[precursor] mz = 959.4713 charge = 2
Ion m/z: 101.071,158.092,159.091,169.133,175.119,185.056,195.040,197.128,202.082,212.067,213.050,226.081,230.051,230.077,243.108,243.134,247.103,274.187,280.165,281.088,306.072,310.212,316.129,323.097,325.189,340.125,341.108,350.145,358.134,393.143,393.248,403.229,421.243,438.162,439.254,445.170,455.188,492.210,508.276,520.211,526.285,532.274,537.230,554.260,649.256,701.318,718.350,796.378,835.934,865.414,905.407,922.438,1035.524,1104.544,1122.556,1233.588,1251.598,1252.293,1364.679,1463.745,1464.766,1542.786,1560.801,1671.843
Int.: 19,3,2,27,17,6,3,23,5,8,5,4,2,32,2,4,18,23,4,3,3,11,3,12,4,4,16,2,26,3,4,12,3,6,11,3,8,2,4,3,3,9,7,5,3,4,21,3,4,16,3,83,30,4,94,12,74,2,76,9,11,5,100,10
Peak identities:
immonium Q 101.071
y1-NH3 158.092
immonium W 159.091
internal PV-CO 169.133
y1 175.119
internal PV 197.128
a2 202.082
b2-H2O 212.067
b2-NH3 213.050
b2 230.077
internal NQ 243.108
internal LE 243.134
y2 274.187
internal PVL 310.212
internal WE 316.129
internal QPV 325.189
b3-H2O 340.125
b3-NH3 341.108
b3 358.134
y3 403.229
b4-NH3 438.162
internal PVLE 439.254
internal WEE 445.170
b4 455.188
internal PVLES 526.285
y4 532.274
b5-NH3 537.230
b5 554.260
y5-NH3 701.318
y5 718.350
b7 796.378
y14-H2O++ 835.934
y6 865.414
y7-NH3 905.407
y7 922.438
y8 1035.524
y9-H2O 1104.544
y9 1122.556
y10-H2O 1233.588
y10 1251.598
y11 1364.679
y12 1463.745
y13-H2O 1542.786
y13 1560.801
y14-NH3 1671.843
Possible sequences:
  DNQPVLESLGFWEEVR [99%]
Modifications: none
Monoisotopic mass: 1916.9268 Da
Mass error: +0.6 ppm
Explained intensity: 90%
Measured neutral mass: 1916.928 Da

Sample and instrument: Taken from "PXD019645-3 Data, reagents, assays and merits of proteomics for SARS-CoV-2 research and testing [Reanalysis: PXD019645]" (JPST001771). The study provides deep proteomes of cell line models used in SARS-CoV-2 research (Calu-3, Caco-2, ACE2-transfected A549, Vero E6) and follows proteome changes upon SARS-CoV-2 infection of Vero E6 cells. It also builds spectral libraries for DIA and PRM assays of viral proteins. Sample details: material: cells. Digestion was done with trypsin. Acquired on Orbitrap Fusion Lumos.